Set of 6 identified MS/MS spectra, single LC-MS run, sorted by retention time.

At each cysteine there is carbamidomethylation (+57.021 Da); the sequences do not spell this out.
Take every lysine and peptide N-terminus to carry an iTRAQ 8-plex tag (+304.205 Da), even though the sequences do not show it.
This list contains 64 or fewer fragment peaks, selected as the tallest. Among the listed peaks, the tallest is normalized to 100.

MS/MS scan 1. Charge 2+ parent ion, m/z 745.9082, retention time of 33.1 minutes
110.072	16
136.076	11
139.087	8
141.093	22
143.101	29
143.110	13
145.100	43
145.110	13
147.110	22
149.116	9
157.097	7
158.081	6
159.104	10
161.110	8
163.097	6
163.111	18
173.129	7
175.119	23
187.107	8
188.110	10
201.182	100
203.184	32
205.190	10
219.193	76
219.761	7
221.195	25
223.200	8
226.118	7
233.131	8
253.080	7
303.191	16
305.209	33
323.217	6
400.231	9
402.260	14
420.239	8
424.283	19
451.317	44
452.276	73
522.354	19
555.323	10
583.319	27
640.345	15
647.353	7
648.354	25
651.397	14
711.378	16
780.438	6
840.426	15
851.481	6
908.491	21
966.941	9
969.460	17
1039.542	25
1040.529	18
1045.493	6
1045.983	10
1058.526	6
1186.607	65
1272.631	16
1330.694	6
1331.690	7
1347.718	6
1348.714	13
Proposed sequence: FMGAEEAK (high)
Explained intensity: 28%
From protein: ATP-dependent Clp protease proteolytic subunit (C7M84_001881, A0A3R7PWL4)
Species: Penaeus vannamei
Precursor neutral mass: 1489.802 Da
Stretches of unproven order: none
Annotation:
110.072	16	n/a
136.076	11	n/a
139.087	8	n/a
141.093	22	n/a
143.101	29	n/a
143.110	13	n/a
145.100	43	n/a
145.110	13	n/a
147.110	22	n/a
149.116	9	n/a
157.097	7	n/a
158.081	6	n/a
159.104	10	n/a
161.110	8	n/a
163.097	6	n/a
163.111	18	n/a
173.129	7	n/a
175.119	23	n/a
187.107	8	n/a
188.110	10	n/a
201.182	100	n/a
203.184	32	n/a
205.190	10	n/a
219.193	76	n/a
219.761	7	n/a
221.195	25	n/a
223.200	8	n/a
226.118	7	n/a
233.131	8	n/a
253.080	7	n/a
303.191	16	n/a
305.209	33	n/a
323.217	6	n/a
400.231	9	n/a
402.260	14	n/a
420.239	8	n/a
424.283	19	a1
451.317	44	y1
452.276	73	b1
522.354	19	y2
555.323	10	a2
583.319	27	b2
640.345	15	b3
647.353	7	n/a
648.354	25	n/a
651.397	14	y3
711.378	16	b4
780.438	6	y4
840.426	15	b5
851.481	6	y5
908.491	21	y6
966.941	9	n/a
969.460	17	b6
1039.542	25	y7
1040.529	18	n/a
1045.493	6	n/a
1045.983	10	n/a
1058.526	6	n/a
1186.607	65	n/a
1272.631	16	n/a
1330.694	6	n/a
1331.690	7	n/a
1347.718	6	n/a
1348.714	13	n/a

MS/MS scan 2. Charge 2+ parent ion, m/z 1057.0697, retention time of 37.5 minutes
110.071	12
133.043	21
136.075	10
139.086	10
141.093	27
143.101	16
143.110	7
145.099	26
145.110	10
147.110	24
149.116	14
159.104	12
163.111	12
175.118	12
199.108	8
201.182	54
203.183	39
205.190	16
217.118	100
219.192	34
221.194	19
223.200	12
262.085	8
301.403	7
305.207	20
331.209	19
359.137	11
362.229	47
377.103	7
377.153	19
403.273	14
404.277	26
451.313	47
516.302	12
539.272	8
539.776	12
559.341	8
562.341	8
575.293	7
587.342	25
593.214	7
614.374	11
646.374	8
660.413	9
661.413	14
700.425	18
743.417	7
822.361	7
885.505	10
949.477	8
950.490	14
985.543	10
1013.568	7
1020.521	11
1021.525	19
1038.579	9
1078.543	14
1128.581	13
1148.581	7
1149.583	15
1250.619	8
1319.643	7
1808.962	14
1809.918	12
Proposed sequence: GPGALGQQDLEEYK (high)
Explained intensity: 23%
From protein: Angiotensin-converting enzyme (C7M84_002895, A0A3R7PPB7)
Species: Penaeus vannamei
Precursor neutral mass: 2112.125 Da
Stretches of unproven order: P2-G3, G6-Q7, L10-E11
Annotation:
110.071	12	n/a
133.043	21	n/a
136.075	10	imm(Y)
139.086	10	n/a
141.093	27	n/a
143.101	16	n/a
143.110	7	n/a
145.099	26	n/a
145.110	10	n/a
147.110	24	n/a
149.116	14	n/a
159.104	12	n/a
163.111	12	n/a
175.118	12	n/a
199.108	8	n/a
201.182	54	n/a
203.183	39	n/a
205.190	16	n/a
217.118	100	n/a
219.192	34	n/a
221.194	19	n/a
223.200	12	n/a
262.085	8	n/a
301.403	7	n/a
305.207	20	whole tag
331.209	19	n/a
359.137	11	n/a
362.229	47	b1
377.103	7	n/a
377.153	19	n/a
403.273	14	n/a
404.277	26	n/a
451.313	47	y1
516.302	12	b3
539.272	8	n/a
539.776	12	n/a
559.341	8	a4
562.341	8	n/a
575.293	7	n/a
587.342	25	b4
593.214	7	n/a
614.374	11	y2
646.374	8	n/a
660.413	9	n/a
661.413	14	n/a
700.425	18	b5
743.417	7	y3
822.361	7	n/a
885.505	10	b7
949.477	8	n/a
950.490	14	n/a
985.543	10	y5
1013.568	7	b8
1020.521	11	n/a
1021.525	19	n/a
1038.579	9	n/a
1078.543	14	n/a
1128.581	13	b9
1148.581	7	n/a
1149.583	15	n/a
1250.619	8	n/a
1319.643	7	n/a
1808.962	14	n/a
1809.918	12	n/a

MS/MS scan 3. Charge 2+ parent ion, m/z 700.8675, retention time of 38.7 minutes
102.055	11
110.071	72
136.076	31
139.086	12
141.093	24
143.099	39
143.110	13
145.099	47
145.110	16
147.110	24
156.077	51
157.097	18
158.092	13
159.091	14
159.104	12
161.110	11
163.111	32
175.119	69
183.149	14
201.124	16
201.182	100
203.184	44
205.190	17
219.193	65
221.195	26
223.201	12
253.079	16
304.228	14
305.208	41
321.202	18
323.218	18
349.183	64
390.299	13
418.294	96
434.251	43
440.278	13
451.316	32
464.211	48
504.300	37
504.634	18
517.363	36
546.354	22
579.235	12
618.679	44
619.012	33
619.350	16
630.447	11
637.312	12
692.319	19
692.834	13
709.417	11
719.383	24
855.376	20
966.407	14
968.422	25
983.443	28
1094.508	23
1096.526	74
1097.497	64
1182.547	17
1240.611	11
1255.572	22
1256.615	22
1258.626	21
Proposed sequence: LQYLDDSSR (high)
Explained intensity: 25%
Precursor neutral mass: 1399.720 Da
Stretches of unproven order: none
Annotation:
102.055	11	n/a
110.071	72	n/a
136.076	31	imm(Y)
139.086	12	n/a
141.093	24	n/a
143.099	39	n/a
143.110	13	n/a
145.099	47	n/a
145.110	16	n/a
147.110	24	n/a
156.077	51	n/a
157.097	18	n/a
158.092	13	y1-17
159.091	14	n/a
159.104	12	n/a
161.110	11	n/a
163.111	32	n/a
175.119	69	y1
183.149	14	n/a
201.124	16	n/a
201.182	100	n/a
203.184	44	n/a
205.190	17	n/a
219.193	65	n/a
221.195	26	n/a
223.201	12	n/a
253.079	16	n/a
304.228	14	n/a
305.208	41	n/a
321.202	18	n/a
323.218	18	n/a
349.183	64	y3
390.299	13	a1
418.294	96	b1
434.251	43	n/a
440.278	13	n/a
451.316	32	n/a
464.211	48	y4
504.300	37	n/a
504.634	18	n/a
517.363	36	n/a
546.354	22	b2
579.235	12	y5
618.679	44	n/a
619.012	33	n/a
619.350	16	n/a
630.447	11	n/a
637.312	12	n/a
692.319	19	y6
692.834	13	n/a
709.417	11	b3
719.383	24	n/a
855.376	20	y7
966.407	14	y8-17
968.422	25	n/a
983.443	28	y8
1094.508	23	n/a
1096.526	74	n/a
1097.497	64	n/a
1182.547	17	n/a
1240.611	11	n/a
1255.572	22	n/a
1256.615	22	n/a
1258.626	21	n/a

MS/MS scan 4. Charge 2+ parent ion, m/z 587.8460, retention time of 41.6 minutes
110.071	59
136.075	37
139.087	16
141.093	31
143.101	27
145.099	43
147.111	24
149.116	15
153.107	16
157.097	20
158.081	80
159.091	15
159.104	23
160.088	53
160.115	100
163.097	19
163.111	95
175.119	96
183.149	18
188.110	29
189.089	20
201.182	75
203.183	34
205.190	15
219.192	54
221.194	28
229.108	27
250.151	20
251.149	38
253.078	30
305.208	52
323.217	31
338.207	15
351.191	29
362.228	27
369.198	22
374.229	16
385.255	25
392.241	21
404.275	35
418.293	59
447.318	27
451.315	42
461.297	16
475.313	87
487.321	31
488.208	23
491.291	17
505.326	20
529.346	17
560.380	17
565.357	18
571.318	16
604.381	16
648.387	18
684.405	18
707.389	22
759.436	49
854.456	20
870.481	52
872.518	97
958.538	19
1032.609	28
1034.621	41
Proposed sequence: WLGEPIR (fairly high)
Explained intensity: 9%
From protein: Protein arginine N-methyltransferase 5 (C7M84_023802, A0A3R7MQ81)
Species: Penaeus vannamei
Precursor neutral mass: 1173.677 Da
Stretches of unproven order: G3-E4, P5-I6
Annotation:
110.071	59	n/a
136.075	37	n/a
139.087	16	n/a
141.093	31	n/a
143.101	27	n/a
145.099	43	n/a
147.111	24	n/a
149.116	15	n/a
153.107	16	n/a
157.097	20	n/a
158.081	80	n/a
159.091	15	imm(W)
159.104	23	n/a
160.088	53	n/a
160.115	100	n/a
163.097	19	n/a
163.111	95	n/a
175.119	96	y1
183.149	18	n/a
188.110	29	n/a
189.089	20	n/a
201.182	75	n/a
203.183	34	n/a
205.190	15	n/a
219.192	54	n/a
221.194	28	n/a
229.108	27	n/a
250.151	20	n/a
251.149	38	n/a
253.078	30	n/a
305.208	52	n/a
323.217	31	n/a
338.207	15	n/a
351.191	29	n/a
362.228	27	n/a
369.198	22	n/a
374.229	16	n/a
385.255	25	y3
392.241	21	n/a
404.275	35	n/a
418.293	59	n/a
447.318	27	n/a
451.315	42	n/a
461.297	16	n/a
475.313	87	n/a
487.321	31	n/a
488.208	23	n/a
491.291	17	b1
505.326	20	n/a
529.346	17	n/a
560.380	17	n/a
565.357	18	n/a
571.318	16	y5
604.381	16	b2
648.387	18	n/a
684.405	18	y6
707.389	22	n/a
759.436	49	n/a
854.456	20	n/a
870.481	52	n/a
872.518	97	n/a
958.538	19	n/a
1032.609	28	n/a
1034.621	41	n/a

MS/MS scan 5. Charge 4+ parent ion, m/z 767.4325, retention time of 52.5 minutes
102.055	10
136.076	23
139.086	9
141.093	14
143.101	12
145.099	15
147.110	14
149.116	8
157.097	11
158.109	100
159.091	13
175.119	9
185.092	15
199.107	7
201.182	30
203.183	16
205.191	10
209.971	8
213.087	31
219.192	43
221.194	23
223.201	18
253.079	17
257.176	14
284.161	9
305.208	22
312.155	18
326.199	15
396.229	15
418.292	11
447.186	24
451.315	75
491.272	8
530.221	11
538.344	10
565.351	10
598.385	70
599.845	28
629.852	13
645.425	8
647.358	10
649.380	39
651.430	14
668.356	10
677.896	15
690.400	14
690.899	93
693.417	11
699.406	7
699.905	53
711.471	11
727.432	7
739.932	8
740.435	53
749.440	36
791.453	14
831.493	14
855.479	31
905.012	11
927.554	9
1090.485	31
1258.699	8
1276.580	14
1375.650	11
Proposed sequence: KSSESAVTVPDVPSFDTLFK (high)
Explained intensity: 43%
Precursor neutral mass: 3065.701 Da
Stretches of unproven order: K1-A6, P10-D11, P13-T17
Annotation:
102.055	10	imm(E)
136.076	23	n/a
139.086	9	n/a
141.093	14	n/a
143.101	12	n/a
145.099	15	n/a
147.110	14	n/a
149.116	8	n/a
157.097	11	n/a
158.109	100	n/a
159.091	13	n/a
175.119	9	n/a
185.092	15	n/a
199.107	7	n/a
201.182	30	n/a
203.183	16	n/a
205.191	10	n/a
209.971	8	n/a
213.087	31	n/a
219.192	43	n/a
221.194	23	n/a
223.201	18	n/a
253.079	17	n/a
257.176	14	n/a
284.161	9	VPS internal
305.208	22	n/a
312.155	18	VPD internal
326.199	15	n/a
396.229	15	n/a
418.292	11	n/a
447.186	24	PSFD internal
451.315	75	y1
491.272	8	n/a
530.221	11	n/a
538.344	10	n/a
565.351	10	n/a
598.385	70	y2
599.845	28	b6(2+)
629.852	13	y8(2+)
645.425	8	n/a
647.358	10	n/a
649.380	39	b7(2+)
651.430	14	n/a
668.356	10	n/a
677.896	15	n/a
690.400	14	n/a
690.899	93	b8-18(2+)
693.417	11	n/a
699.406	7	n/a
699.905	53	b8(2+)
711.471	11	y3
727.432	7	n/a
739.932	8	n/a
740.435	53	b9-18(2+)
749.440	36	b9(2+)
791.453	14	n/a
831.493	14	n/a
855.479	31	b11(2+)
905.012	11	b12(2+)
927.554	9	n/a
1090.485	31	n/a
1258.699	8	y8
1276.580	14	n/a
1375.650	11	n/a

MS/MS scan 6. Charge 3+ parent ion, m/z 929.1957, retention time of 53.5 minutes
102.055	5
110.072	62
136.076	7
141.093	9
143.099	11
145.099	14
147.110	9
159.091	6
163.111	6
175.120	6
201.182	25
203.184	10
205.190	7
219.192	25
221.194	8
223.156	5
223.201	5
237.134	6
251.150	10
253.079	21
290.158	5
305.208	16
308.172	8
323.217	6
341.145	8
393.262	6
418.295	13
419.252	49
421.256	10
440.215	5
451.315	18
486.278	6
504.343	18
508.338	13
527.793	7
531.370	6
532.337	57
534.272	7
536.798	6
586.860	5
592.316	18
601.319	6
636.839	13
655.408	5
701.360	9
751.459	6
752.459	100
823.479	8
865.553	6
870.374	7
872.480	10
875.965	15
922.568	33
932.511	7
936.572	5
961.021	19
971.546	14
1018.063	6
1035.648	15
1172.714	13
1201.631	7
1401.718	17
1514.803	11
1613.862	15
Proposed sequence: NIPNEVTEAEIVHLGIPFGK (high)
Explained intensity: 64%
From protein: RRM domain-containing protein (C7M84_016727, A0A3R7PAJ9)
Species: Penaeus vannamei
Precursor neutral mass: 2784.565 Da
Stretches of unproven order: P3-E5, T7-E8, A9-E10
Annotation:
102.055	5	imm(E)
110.072	62	imm(H)
136.076	7	n/a
141.093	9	n/a
143.099	11	n/a
145.099	14	n/a
147.110	9	n/a
159.091	6	n/a
163.111	6	n/a
175.120	6	n/a
201.182	25	n/a
203.184	10	n/a
205.190	7	n/a
219.192	25	n/a
221.194	8	n/a
223.156	5	HL-28 internal
223.201	5	n/a
237.134	6	VH internal
251.150	10	HL internal
253.079	21	n/a
290.158	5	n/a
305.208	16	n/a
308.172	8	HLG internal
323.217	6	n/a
341.145	8	PNE internal
393.262	6	n/a
418.295	13	n/a
419.252	49	b1
421.256	10	HLGI internal
440.215	5	PNEV internal
451.315	18	y1
486.278	6	n/a
504.343	18	a2
508.338	13	y2
527.793	7	n/a
531.370	6	n/a
532.337	57	b2
534.272	7	n/a
536.798	6	n/a
586.860	5	y8(2+)
592.316	18	n/a
601.319	6	n/a
636.839	13	n/a
655.408	5	y3
701.360	9	n/a
751.459	6	n/a
752.459	100	y4
823.479	8	n/a
865.553	6	y5
870.374	7	n/a
872.480	10	b5
875.965	15	b13(2+)
922.568	33	y6
932.511	7	b14(2+)
936.572	5	n/a
961.021	19	b15(2+)
971.546	14	b6
1018.063	6	n/a
1035.648	15	y7
1172.714	13	y8
1201.631	7	b8
1401.718	17	b10
1514.803	11	b11
1613.862	15	b12

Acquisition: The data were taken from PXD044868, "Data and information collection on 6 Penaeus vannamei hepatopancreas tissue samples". The sample material stems from Penaeus vannamei. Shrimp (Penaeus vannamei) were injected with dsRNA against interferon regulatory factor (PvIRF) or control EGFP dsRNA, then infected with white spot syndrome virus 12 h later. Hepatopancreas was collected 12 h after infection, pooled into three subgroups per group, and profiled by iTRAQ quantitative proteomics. Hepatopancreas protein extraction, iTRAQ labelling of pooled subgroups (3 per group), LC-MS/MS on a Q Exactive HF. Experimental condition: material: hepatopancreas; treatment: white spot syndrome virus infection; time: 12 h post infection. The peptides come from proteins digested with trypsin. Spectra were acquired on Q Exactive HF.